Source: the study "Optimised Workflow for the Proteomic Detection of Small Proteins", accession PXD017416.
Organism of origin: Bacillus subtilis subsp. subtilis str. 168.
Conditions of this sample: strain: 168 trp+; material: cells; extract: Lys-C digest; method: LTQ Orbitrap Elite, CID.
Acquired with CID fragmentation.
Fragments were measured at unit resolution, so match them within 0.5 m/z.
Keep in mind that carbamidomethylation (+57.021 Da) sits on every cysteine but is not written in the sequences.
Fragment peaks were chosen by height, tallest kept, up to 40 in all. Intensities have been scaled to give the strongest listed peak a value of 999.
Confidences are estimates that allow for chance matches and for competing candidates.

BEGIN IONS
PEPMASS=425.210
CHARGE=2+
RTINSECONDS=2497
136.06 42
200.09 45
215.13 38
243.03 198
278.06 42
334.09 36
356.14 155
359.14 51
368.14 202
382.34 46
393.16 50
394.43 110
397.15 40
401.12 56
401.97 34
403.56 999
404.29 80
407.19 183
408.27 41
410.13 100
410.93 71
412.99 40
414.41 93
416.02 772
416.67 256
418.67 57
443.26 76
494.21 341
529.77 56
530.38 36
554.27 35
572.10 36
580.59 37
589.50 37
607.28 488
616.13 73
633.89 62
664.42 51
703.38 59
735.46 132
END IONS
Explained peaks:
  215.13 a2
  243.03 b2
  278.06 y2
  356.14 b3
  368.14 y6²⁺
  407.19 y3
  408.27 y3 isotope
  416.02 parent-H2O²⁺
  443.26 b4
  494.21 y4
  554.27 b5-H2O
  607.28 y5
  703.38 b6
  735.46 y6
Top candidate: (+43.01)-AQISEMK
ID confidence: 0.90
Alternatives: none
Modified residues: carbamylation on the N-terminus; Matched intensity: 52%; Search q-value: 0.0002; Source protein: Phosphoglycerate kinase (pgk, P40924); Measured neutral mass: 848.405 Da; Order taken from the database: none